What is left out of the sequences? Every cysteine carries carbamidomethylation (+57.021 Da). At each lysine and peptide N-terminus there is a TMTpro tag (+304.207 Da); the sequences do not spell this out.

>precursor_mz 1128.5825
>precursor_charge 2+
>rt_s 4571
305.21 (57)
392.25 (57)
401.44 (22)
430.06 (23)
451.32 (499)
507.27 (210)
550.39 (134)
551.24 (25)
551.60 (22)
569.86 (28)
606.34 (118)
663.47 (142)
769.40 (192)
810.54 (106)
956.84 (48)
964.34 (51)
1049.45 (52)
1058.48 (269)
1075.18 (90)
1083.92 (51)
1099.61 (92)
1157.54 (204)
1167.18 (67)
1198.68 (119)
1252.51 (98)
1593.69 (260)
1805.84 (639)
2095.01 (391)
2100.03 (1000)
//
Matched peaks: 451.32: y1; 550.39: y2; 663.47: y3; 810.54: y4; 1099.61: y6; 1198.68: y7; 392.25: b1; 507.27: b2; 606.34: b3; 769.40: b4; 1058.48: b6; 1157.54: b7; 1593.69: b10; 1805.84: b12; 305.21: cleaved tag
Best match: SDVYCEVCEFLVK
How sure: 99%
PTMs: only the fixed ones | Monoisotopic mass: 2255.1463 Da | Intensity explained: 61% | Cleavages seen: 10 of 12 | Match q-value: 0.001 | Taxon: Homo sapiens | Neutral mass: 2255.150 Da | Order not shown by the fragments: C5-E6, C8-E9

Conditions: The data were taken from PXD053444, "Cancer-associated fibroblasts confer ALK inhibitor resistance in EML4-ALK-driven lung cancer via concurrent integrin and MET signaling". This sample is of Homo sapiens origin. enzyme=trypsin. Mass spectrometer used: Q Exactive.